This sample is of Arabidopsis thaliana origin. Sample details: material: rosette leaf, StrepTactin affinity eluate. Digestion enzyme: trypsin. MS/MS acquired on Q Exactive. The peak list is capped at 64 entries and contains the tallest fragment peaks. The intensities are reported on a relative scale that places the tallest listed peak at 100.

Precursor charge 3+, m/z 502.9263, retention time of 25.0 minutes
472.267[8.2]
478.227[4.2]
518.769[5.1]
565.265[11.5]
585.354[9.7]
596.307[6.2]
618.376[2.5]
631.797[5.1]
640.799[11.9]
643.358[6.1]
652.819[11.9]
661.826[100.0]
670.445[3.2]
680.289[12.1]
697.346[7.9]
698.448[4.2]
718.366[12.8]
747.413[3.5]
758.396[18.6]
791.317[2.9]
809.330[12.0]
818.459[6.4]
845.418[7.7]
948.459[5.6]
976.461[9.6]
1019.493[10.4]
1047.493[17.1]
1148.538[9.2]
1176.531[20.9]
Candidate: AIMRLLEDSMAEK [99%]
Modifications: none; Error: -0.7 ppm; Matched intensity: 57%; Measured neutral mass: 1505.757 Da; Order not shown by the fragments: M10-K13
Ions assigned: 661.826 y11^2, 718.366 y12^2, 680.289 y6, 809.330 y7, 652.819 y11-18^2, 565.265 y5, 585.354 b5, 472.267 b4, 596.307 y10^2, 478.227 y4, 698.448 b6, 670.445 a6, 791.317 y7-18